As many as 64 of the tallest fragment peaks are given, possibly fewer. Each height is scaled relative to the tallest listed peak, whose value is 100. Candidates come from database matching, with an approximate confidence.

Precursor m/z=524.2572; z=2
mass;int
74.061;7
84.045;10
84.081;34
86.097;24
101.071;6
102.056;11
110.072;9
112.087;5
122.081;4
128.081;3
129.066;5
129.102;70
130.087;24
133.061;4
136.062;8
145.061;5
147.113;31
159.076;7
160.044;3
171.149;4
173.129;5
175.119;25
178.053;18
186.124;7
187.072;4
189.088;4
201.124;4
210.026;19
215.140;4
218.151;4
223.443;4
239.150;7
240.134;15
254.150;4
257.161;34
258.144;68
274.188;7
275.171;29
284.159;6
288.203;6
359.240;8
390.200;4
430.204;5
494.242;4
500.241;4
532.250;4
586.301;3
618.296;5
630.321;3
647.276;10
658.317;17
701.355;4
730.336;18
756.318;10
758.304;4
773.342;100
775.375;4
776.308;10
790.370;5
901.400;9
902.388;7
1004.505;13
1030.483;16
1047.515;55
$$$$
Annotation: 74.06 imm. T, 84.05 imm. E-H2O, 84.08 imm. K-NH3, 101.07 imm. Q, 102.06 imm. E, 112.09 imm. R-NH3, 129.10 y1-H2O, 130.09 y1-NH3, 145.06 b1, 147.11 y1, 257.16 y2-H2O, 258.14 y2-NH3, 275.17 y2, 390.20 y3, 430.20 b3, 630.32 a5, 658.32 b5, 756.32 b6-NH3, 773.34 b6, 901.40 b7
Putative IDs:
- [Carbamyl]-TERVEDQK, 0.85
- none of these, 0.15
PTMs: carbamylation on the N-terminus; Precursor error: +0.6 ppm; Explained intensity: 55%; Species: Saccharomyces cerevisiae; Order not shown by the fragments: E2-R3, V4-E5

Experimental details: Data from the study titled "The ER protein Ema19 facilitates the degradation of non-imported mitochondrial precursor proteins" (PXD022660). Species listed for the study: Chlamydomonas reinhardtii and Saccharomyces cerevisiae. Sample details: material: cell lysate; medium: full medium with 2% glucose; extract: GFP-Trap co-immunoprecipitation, on-bead tryptic digest. Protein digestion was performed with trypsin. The instrument used was Q Exactive HF. These are deconvoluted peaks, so an ion of higher charge, the precursor included, can appear at its 1+ m/z.